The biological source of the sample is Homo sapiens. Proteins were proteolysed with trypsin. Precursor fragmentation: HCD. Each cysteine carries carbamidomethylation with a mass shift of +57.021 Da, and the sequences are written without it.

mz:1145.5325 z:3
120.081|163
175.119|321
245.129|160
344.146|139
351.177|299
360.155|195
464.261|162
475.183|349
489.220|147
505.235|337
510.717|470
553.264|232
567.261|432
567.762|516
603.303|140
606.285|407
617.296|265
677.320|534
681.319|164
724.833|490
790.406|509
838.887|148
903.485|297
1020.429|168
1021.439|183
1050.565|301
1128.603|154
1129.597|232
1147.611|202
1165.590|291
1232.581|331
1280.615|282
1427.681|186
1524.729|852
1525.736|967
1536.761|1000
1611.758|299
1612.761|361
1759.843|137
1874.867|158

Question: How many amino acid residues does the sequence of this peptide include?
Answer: Its length is 31 residues.

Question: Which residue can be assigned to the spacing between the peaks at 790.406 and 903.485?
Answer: A residue mass of 113.084, that of leucine or isoleucine (L/I), matches the observed gap of 113.079.

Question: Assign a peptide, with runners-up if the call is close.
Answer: (+43.01)-VAHLGCHSDLVTDLDFSPFDDFLLATGSADR [very high]

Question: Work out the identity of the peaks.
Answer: y(1) = 175.12, y(5) = 505.24, y(6) = 606.29, y(7) = 677.32, y(8) = 790.41, y(9) = 903.49, y(10) = 1050.57, y(11) = 1165.59, y(12) = 1280.62, y(13) = 1427.68, y(14) = 1524.73, y(15) = 1611.76, b(3) = 351.18, b(4) = 464.26, b(6) = 681.32, b(9) = 1020.43, b(9)^2 = 510.72, b(10)^2 = 567.26, b(11) = 1232.58, b(13)^2 = 724.83, b(15)^2 = 838.89, PF internal = 245.13, DLD internal = 344.15, PFD internal = 360.16, PFDD internal = 475.18, Imm-F = 120.08, b(10)^2 isotope = 567.76, b(9) isotope = 1021.44, y(14) isotope = 1525.74, y(15) isotope = 1612.76